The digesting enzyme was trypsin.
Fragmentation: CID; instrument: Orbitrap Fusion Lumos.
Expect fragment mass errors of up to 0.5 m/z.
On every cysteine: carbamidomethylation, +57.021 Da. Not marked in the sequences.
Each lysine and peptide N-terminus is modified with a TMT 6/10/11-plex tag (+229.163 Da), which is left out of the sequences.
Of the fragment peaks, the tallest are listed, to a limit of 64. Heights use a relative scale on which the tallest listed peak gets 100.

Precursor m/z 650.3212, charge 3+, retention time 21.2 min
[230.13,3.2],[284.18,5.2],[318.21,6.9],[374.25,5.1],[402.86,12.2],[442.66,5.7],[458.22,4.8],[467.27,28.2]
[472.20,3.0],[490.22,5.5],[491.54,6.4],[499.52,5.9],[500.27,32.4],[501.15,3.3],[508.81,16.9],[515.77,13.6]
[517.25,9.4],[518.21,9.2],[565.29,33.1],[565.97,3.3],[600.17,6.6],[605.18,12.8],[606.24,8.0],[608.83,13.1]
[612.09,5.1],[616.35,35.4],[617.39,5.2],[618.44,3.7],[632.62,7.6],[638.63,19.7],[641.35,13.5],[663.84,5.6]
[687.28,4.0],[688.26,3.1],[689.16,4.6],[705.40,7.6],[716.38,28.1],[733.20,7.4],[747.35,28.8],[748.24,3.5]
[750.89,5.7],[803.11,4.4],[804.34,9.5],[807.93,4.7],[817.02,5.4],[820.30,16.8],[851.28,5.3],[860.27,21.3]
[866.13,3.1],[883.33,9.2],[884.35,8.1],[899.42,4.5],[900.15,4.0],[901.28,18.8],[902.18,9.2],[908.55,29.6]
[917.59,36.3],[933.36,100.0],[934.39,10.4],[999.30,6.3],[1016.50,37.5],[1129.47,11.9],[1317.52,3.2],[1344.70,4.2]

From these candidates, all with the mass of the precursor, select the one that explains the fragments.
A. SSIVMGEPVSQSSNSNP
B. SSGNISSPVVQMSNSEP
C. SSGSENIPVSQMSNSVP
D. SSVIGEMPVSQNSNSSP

A fits best. Match counts for b and y ions: 13 for A, 2 for B, 0 for C and 9 for D.

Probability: 99%
Interpreted peaks:
  230.13 y2
  605.18 y6
  733.20 y7
  820.30 y8
  1016.50 y10
  517.25 b3
  616.35 b4
  747.35 b5
  804.34 b6
  402.86 b6(2+)
  933.36 b7
  467.27 b7(2+)
  515.77 b8(2+)
  1129.47 b9
  565.29 b9(2+)
  608.83 b10(2+)
  1344.70 b11
  716.38 b12(2+)
  817.02 b14(2+)
  860.27 b15(2+)
  917.59 b16(2+)
  663.84 b11-H2O(2+)
  750.89 b13-H2O(2+)
  908.55 b16-H2O(2+)
  617.39 b4 iso1
  748.24 b5 iso1
  934.39 b7 iso1